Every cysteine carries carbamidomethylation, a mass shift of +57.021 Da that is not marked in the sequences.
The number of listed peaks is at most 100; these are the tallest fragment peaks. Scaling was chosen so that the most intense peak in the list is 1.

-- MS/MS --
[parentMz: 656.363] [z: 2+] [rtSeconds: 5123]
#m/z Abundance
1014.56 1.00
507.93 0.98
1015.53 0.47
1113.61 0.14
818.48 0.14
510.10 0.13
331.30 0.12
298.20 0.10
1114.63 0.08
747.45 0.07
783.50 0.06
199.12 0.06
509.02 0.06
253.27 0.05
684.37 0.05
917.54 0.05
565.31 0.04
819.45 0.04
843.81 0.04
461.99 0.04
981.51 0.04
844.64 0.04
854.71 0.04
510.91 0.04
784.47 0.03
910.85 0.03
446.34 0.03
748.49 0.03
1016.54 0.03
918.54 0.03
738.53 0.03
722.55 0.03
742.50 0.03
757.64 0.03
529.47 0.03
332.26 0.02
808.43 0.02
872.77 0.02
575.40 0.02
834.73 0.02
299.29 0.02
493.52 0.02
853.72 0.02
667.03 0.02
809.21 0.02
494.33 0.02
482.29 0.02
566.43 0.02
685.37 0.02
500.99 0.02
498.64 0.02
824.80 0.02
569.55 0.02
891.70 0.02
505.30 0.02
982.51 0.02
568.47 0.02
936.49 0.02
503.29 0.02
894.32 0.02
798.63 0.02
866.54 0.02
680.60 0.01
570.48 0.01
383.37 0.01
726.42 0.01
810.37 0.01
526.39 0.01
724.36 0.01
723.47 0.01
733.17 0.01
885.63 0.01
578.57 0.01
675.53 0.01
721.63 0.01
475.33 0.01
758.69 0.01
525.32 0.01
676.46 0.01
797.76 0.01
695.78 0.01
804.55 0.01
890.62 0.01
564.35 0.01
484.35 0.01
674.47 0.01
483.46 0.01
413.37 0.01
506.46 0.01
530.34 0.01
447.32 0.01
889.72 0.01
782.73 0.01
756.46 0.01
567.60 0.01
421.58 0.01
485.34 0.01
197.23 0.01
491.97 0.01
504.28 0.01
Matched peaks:
ion	m/z
b2	199.12
b3	298.20
y3	331.30
y4	446.34
y4 iso1	447.32
y10++	507.93
b6	565.31
b6 iso1	566.43
y7	747.45
y7 iso1	748.49
y8	818.48
y8 iso1	819.45
y9	917.54
y9 iso1	918.54
b10	981.51
b10 iso1	982.51
y10	1014.56
y10 iso1	1015.53
y11	1113.61
y11 iso1	1114.63
Hits:
* VVVPVADSVDPSK (confidence 99%)
Mods: none; Elemental formula: C58H98N14O20; Monoisotopic mass: 1310.7082 Da; Backbone bonds with an ion: 7 of 12; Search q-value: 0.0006; From protein: Lipoprotein-releasing protein (B9G79_11380, A0A1Z3N9L2); Position in protein: 163-175; Residues whose order the peaks leave open: D7-V9, P11-K13

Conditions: The sample: organism: Bdellovibrio bacteriovorus; material: cells; extract: sucrose gradient top fraction (soluble cytosolic proteins); method: LTQ Orbitrap Velos, CID, 120 min stepped gradient. The proteins underwent trypsin digestion. Precursors were fragmented using CID. Fragment tolerance: 0.5 m/z.